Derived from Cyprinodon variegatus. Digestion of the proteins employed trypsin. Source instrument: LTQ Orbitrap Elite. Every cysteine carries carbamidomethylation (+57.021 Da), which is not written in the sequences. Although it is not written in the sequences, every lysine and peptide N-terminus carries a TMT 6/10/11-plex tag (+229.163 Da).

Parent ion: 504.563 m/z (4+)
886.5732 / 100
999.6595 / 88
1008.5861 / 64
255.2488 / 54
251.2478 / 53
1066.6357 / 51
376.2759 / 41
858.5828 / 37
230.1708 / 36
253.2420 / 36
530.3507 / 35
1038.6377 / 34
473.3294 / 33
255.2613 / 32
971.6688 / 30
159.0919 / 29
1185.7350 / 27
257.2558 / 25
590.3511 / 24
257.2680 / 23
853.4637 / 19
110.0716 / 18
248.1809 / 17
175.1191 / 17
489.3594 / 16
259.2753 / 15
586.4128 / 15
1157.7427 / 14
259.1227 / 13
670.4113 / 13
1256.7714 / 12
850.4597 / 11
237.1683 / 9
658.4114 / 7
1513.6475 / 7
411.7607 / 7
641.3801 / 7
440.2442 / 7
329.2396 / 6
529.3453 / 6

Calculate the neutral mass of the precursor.
2014.223 Da = 4 × (m/z − 1.00728).

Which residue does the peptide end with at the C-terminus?
Lysine, i.e. K.

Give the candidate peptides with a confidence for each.
KLGELWATQGPK 99%

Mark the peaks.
{"159.0919": "imm. W", "230.1708": "tag ion", "237.1683": "y2++", "376.2759": "y1", "473.3294": "y2", "530.3507": "y3", "641.3801": "y4-NH3", "658.4114": "y4", "670.4113": "b8-H2O++", "858.5828": "a4", "886.5732": "b4", "971.6688": "a5", "999.6595": "b5", "1157.7427": "a6", "1185.7350": "b6", "1256.7714": "b7"}

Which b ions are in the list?
b4, b5, b6 and b7.

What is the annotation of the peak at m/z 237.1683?
You are looking at y2++ at m/z 237.1683, which corresponds to the last 2 residues (PK), charge 2+.